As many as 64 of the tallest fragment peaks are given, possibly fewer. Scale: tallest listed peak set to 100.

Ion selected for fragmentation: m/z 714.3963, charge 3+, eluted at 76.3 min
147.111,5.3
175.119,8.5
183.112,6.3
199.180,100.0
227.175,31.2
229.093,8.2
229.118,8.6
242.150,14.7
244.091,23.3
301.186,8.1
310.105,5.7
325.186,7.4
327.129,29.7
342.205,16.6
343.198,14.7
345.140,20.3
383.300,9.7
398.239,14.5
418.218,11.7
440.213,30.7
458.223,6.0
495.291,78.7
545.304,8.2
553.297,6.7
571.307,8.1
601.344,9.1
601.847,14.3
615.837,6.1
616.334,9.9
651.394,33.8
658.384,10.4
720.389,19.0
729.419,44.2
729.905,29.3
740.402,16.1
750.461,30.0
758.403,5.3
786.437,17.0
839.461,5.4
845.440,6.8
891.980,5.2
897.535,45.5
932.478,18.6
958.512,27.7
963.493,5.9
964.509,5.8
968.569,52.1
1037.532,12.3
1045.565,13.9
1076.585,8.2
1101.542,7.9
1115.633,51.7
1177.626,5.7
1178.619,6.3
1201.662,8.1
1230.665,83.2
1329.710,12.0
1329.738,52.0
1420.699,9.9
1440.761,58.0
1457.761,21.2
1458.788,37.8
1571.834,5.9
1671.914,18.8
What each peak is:
m/z 147.111: y1+ +K
m/z 301.186: y3+ +PG
m/z 398.239: y4+ +P
m/z 495.291: y5+ +P
m/z 651.394: y6+ +R
m/z 750.461: y7+ +V
m/z 897.535: y8+ +F
m/z 968.569: y9+ +A
m/z 1115.633: y10+ +F
m/z 1230.665: y11+ +D
m/z 615.837: y11++
m/z 1329.738: y12+ +V
m/z 1671.914: y15+ +TIQ
m/z 227.175: b2+ +LL
m/z 342.205: b3+ +D
m/z 571.307: b5+ +QT
m/z 1440.761: y13-NH3+
m/z 720.389: y13-H2O++
m/z 891.980: y16-NH3++
m/z 553.297: b5-H2O+
m/z 199.180: a2+
m/z 229.118: int. LD
m/z 242.150: int. IQ
m/z 244.091: int. DQ
m/z 325.186: int. QTI-H2O
m/z 327.129: int. DQT-H2O
m/z 343.198: int. QTI
m/z 345.140: int. DQT
m/z 458.223: int. LDQT
Candidate peptides:
* LLDQTIQVDFAFVRPPPGK (confidence 99%)
Chemical formula: C100H157N25O27; Calculated monoisotopic mass: 2140.1681 Da; Cleavages seen: 15 of 18; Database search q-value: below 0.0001; Observed mass: 2140.167 Da; Residues the ladder does not order: I6-Q7, P17-G18

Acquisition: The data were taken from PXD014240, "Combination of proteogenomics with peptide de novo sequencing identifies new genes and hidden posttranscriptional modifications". Source organism: Sordaria macrospora. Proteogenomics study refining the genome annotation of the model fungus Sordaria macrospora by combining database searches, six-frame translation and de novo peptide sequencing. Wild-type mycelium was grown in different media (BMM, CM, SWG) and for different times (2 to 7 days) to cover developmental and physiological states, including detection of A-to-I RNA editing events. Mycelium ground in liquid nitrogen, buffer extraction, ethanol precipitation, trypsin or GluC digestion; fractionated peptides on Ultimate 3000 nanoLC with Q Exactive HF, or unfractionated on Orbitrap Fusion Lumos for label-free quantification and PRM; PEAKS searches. Digestion: trypsin.